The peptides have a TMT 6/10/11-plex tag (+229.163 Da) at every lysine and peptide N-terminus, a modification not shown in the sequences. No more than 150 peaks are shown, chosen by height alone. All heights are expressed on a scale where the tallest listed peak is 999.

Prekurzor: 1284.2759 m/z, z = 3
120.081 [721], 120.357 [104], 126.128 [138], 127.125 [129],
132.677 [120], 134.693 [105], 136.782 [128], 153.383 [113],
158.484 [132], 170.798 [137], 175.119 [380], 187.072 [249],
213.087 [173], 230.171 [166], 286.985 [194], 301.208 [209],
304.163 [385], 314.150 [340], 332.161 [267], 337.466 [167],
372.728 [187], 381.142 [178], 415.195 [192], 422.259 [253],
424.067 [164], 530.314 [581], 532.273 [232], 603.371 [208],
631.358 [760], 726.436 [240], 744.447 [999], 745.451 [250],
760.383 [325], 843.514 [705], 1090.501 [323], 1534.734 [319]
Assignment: ATGATLVSTFADMEGEETFEPSFLGSADEVVEER
How sure: 90%
Theoretical neutral mass: 3849.7982 Da
Precursor mass error: +2.0 ppm
Share of listed intensity explained: 79%
Backbone bonds with an ion: 11 of 33
From protein: T-complex protein 1 subunit alpha, variant 2 (KIW84_022676, A0A9D4YD30)
Residues: 20-53
Taxon: Pisum sativum
Order taken from the database: T2-A4, S8-E20, P21-L24, G25-D28, E29-V30, V31-E32
Explained peaks:
- 744.447: b6+
- 631.358: b5+
- 120.081: imm. F
- 843.514: b7+
- 530.314: b4+
- 304.163: y2+
- 175.119: y1+
- 314.150: internal PSF-H2O
- 760.383: y6+
- 1090.501: y10+
- 1534.734: y14+
- 332.161: internal PSF
- 745.451: b6+ isotope
- 187.072: internal AD
- 726.436: b6-H2O+
- 532.273: y4+
- 301.208: b1+
- 603.371: a5+
- 415.195: y3-H2O+
- 230.171: whole tag
- 126.128: tag reporter
- 127.125: tag reporter

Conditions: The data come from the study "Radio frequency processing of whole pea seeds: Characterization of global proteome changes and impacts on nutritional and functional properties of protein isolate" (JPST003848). Organism(s): Lathyrus oleraceus subsp. oleraceus. Sample conditions: material: seed protein isolate. Proteins were subjected to digestion with trypsin. Data were collected with HCD fragmentation on Q Exactive.